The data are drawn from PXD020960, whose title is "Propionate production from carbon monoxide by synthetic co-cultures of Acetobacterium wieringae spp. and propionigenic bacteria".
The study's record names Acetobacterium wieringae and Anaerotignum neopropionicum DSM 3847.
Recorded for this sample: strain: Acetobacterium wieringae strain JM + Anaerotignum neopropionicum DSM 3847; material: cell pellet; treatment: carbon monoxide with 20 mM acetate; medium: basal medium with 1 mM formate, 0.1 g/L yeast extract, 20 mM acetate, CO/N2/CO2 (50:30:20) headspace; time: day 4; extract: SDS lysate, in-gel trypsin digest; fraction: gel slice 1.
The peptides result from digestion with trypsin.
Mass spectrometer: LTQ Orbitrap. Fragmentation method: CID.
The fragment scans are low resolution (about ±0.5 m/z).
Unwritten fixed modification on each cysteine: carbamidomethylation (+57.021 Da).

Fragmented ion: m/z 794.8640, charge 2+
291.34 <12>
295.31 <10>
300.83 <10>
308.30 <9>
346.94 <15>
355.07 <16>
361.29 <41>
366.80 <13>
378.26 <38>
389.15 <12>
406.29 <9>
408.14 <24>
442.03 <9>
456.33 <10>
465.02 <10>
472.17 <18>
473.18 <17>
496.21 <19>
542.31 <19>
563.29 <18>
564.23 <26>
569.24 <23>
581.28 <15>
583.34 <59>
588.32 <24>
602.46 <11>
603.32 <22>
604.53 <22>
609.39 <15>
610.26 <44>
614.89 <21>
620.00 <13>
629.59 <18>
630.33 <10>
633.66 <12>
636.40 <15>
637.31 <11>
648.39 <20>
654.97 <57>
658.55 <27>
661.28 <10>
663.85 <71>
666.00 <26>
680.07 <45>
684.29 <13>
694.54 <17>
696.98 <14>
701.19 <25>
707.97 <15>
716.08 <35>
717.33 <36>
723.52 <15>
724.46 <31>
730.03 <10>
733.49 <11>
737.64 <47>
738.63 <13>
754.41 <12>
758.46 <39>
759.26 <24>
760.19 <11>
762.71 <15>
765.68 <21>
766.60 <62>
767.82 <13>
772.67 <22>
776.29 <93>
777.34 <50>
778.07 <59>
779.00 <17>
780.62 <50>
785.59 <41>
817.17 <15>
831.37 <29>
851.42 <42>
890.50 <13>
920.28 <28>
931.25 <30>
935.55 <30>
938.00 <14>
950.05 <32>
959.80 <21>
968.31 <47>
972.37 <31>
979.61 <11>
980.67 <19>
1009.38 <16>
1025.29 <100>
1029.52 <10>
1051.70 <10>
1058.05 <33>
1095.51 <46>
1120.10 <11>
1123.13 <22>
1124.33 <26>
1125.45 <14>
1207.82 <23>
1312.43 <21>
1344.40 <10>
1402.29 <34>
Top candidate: DFSDVSSQLYNDAK [near certain, 99%]
PTMs: none; Chemical formula: C68H101N17O27; Calculated mass: 1587.7053 Da; Precursor error: +5.1 ppm; Matched intensity: 17%; Backbone bonds with an ion: 7 of 13; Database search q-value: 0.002; Precursor neutral mass: 1587.713 Da; Order taken from the database: S3-D4, Y10-K14
Peak identities:
610.26  y5
723.52  y6 +L
851.42  y7 +Q
1025.29  y9 +SS
663.85  y12(2+) +SDV
737.64  y13(2+) +F
465.02  b4
564.23  b5 +V
979.61  b9
1124.33  b10-H2O or y10
785.59  precursor-H2O(2+)